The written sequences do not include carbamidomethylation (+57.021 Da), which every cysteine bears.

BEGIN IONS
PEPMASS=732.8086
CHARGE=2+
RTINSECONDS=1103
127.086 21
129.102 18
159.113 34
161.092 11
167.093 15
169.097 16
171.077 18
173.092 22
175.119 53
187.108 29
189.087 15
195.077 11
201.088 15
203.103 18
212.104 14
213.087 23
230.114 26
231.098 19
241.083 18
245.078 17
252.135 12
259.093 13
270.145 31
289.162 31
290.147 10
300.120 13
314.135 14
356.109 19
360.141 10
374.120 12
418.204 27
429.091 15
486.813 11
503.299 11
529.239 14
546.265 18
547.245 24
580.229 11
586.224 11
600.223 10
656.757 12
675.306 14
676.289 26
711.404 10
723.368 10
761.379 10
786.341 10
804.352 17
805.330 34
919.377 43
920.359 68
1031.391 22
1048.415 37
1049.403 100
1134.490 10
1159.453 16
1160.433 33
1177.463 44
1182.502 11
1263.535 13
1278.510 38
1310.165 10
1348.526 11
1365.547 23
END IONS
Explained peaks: 175.119: y1 +R; 289.162: y2 +N; 418.204: y3 +E; 546.265: y4 +Q; 675.306: y5 +E; 804.352: y6 +E; 919.377: y7 +D; 1048.415: y8 +E; 1177.463: y9 +Q[Deamidated]; 1278.510: y10 +T; 1365.547: y11 +S; 187.108: b2 +VS; 529.239: y4-NH3; 786.341: y6-H2O; 1031.391: y8-NH3; 1159.453: y9-H2O; 1160.433: y9-NH3; 580.229: y9-H2O++; 1348.526: y11-NH3; 169.097: b2-H2O; 270.145: b3-H2O; 159.113: a2; 161.092: int ST-CO; 171.077: int ST-H2O; 189.087: int ST; 203.103: int TQ[Deamidated]-CO; 213.087: int TQ[Deamidated]-H2O; 231.098: int TQ[Deamidated]; 241.083: int Q[Deamidated]E-H2O; 245.078: int ED; 259.093: int Q[Deamidated]E; 356.109: int Q[Deamidated]ED-H2O; 360.141: int TQ[Deamidated]E; 374.120: int Q[Deamidated]ED
Leading candidate: VSTQ[Deamidated]EDEEQENR
ID confidence: moderate, 65%
Alternative assignments: VSTQEDEEQ[Deamidated]ENR [very low, 25%]; VSTQEDEEQEN[Deamidated]R [very low, 10%]
These differ only in where the modification sits.
From protein: Myomesin-2 (MYOM2, P54296) | Protein's organism: Homo sapiens | Observed mass: 1463.603 Da

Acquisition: Origin (species): Homo sapiens. Proteins were digested with trypsin. How were the ions fragmented? By HCD.